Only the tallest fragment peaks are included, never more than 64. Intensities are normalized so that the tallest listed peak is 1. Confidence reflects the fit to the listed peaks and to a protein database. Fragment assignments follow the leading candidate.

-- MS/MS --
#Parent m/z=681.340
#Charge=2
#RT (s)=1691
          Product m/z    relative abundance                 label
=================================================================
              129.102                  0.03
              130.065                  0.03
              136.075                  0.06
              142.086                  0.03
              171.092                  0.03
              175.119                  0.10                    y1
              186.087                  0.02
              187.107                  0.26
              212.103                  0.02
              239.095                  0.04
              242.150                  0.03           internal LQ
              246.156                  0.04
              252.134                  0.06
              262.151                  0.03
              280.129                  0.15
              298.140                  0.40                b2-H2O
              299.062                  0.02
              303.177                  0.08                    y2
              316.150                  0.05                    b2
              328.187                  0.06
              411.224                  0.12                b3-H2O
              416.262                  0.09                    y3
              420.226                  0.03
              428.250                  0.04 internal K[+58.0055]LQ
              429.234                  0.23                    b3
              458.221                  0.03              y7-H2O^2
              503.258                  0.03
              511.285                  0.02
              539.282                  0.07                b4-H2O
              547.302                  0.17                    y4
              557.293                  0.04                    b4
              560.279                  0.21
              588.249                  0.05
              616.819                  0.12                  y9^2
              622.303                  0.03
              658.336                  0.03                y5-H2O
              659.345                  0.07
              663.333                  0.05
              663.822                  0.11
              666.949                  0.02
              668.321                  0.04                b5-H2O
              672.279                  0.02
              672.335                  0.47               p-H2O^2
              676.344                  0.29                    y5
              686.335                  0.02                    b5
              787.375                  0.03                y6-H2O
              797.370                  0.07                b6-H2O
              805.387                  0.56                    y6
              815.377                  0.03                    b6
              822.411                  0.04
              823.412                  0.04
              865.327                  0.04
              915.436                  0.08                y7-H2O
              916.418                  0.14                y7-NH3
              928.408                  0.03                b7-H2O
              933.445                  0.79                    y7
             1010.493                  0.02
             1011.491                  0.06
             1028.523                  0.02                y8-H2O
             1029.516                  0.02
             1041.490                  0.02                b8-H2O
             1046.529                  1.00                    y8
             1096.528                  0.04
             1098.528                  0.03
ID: EK[+58.0055]LQEEMLQR [75%]

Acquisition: The sample is from Homo sapiens. The sample: strain: JVM2; material: nuclear protein extract; genotype: BioID2 only (control); treatment: doxycycline 0.1 ug/mL and biotin 50 uM; time: 24 h; extract: streptavidin pull-down of biotinylated proteins. Digest: trypsin. How were the spectra acquired? On Orbitrap Fusion Lumos, using HCD.